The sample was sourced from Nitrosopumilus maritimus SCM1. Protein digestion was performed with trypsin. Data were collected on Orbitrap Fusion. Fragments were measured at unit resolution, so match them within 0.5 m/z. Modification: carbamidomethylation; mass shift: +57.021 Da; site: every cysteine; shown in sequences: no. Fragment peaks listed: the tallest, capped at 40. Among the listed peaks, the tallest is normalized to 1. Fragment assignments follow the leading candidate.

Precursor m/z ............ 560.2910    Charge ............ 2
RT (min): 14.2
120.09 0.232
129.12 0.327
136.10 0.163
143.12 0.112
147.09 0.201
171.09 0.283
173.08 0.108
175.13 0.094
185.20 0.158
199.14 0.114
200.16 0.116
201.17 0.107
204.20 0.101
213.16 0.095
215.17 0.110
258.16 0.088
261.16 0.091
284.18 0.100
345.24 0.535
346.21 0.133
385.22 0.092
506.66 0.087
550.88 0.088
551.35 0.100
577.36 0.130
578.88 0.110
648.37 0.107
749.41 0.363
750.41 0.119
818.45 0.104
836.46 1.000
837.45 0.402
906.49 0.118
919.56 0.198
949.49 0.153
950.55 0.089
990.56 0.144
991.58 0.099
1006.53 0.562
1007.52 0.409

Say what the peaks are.
| m/z | ion |
|---|---|
| 147.09 | y1 |
| 345.24 | y3 |
| 577.36 | y5 |
| 749.41 | y7 |
| 836.46 | y8 |
| 949.49 | y9 |
| 1006.53 | y10 |
| 171.09 | b2 |
| 284.18 | b3 |
| 129.12 | y1-H2O |
| 143.12 | a2 |
| 551.35 | precursor-H2O++ |
| 750.41 | y7 13C |
| 837.45 | y8 13C |
| 950.55 | y9 13C |
| 1007.52 | y10 13C |

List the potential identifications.
IGISGDTMPTK
ID confidence: 99%